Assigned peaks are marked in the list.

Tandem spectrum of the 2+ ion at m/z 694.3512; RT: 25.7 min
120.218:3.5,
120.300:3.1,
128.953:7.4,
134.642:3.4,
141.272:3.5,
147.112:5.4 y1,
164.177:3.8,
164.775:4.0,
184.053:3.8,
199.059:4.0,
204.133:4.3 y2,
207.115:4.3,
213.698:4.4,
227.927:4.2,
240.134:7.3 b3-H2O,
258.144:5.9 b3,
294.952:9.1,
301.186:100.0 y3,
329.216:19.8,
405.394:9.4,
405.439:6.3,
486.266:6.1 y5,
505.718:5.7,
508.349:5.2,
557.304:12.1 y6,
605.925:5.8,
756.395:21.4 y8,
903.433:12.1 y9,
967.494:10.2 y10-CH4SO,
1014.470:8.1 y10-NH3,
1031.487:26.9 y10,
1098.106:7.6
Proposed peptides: {"LSGVQM[Oxidation]AQAGQPGK": "almost certain"}
PTMs: oxidation on M6
Chemical formula: C57H98N18O20S
Mass error: -3.4 ppm
Explained intensity: 65%
Bond coverage: 9 of 13
Protein match: Mediator of RNA polymerase II transcription subunit 8 (MED8, Q96G25)
Organism: Homo sapiens
Residues whose order the peaks leave open: L1-G3, A7-Q8, G10-Q11

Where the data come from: The sample is from Homo sapiens. For these spectra the fragmentation method was HCD.